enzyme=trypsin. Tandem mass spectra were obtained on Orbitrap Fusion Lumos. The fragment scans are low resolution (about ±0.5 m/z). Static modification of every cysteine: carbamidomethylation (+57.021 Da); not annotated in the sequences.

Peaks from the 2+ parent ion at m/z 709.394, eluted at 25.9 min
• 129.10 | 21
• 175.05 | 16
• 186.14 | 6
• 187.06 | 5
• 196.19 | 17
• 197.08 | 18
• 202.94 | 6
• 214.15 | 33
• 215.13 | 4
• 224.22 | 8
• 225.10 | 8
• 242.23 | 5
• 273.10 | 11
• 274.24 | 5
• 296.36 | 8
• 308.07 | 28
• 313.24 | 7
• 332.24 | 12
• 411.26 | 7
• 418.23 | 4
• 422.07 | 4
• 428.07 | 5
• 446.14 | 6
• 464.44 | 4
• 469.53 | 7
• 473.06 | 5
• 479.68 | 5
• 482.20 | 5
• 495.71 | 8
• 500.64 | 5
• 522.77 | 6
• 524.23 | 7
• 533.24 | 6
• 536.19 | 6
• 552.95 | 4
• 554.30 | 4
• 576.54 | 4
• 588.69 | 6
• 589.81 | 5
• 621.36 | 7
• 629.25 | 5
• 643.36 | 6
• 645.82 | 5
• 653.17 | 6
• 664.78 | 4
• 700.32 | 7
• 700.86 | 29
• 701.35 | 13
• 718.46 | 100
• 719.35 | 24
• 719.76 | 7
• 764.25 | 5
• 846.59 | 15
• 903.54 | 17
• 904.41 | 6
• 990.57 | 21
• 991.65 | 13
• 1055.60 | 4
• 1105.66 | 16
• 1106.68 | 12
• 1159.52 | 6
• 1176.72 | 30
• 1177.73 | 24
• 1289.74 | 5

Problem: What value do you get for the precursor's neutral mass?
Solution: The neutral mass is 1416.773 Da, from (m/z − 1.00728) × 2.

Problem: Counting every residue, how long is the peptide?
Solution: 13 amino acid residues.

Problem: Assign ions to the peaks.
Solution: 175.05 y1; 214.15 a2; 224.22 b2-H2O; 225.10 b2-NH3; 242.23 b2; 274.24 y2; 313.24 b3; 411.26 b4-NH3; 495.71 y9 2+; 554.30 b6-H2O; 621.36 y5; 718.46 y6; 719.35 y6 iso1; 846.59 y7; 903.54 y8; 904.41 y8 iso1; 990.57 y9; 991.65 y9 iso1; 1105.66 y10; 1106.68 y10 iso1; 1176.72 y11; 1177.73 y11 iso1; 1289.74 y12

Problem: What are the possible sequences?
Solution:
1. QLADSGKPYAIVR, probability 99%

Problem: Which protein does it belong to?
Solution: Uncharacterized protein (CHLRE_02g081250v5, A0A2K3E0L8), residues 237 to 249.

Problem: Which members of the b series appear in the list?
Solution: b2 and b3.

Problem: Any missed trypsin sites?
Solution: No site was missed.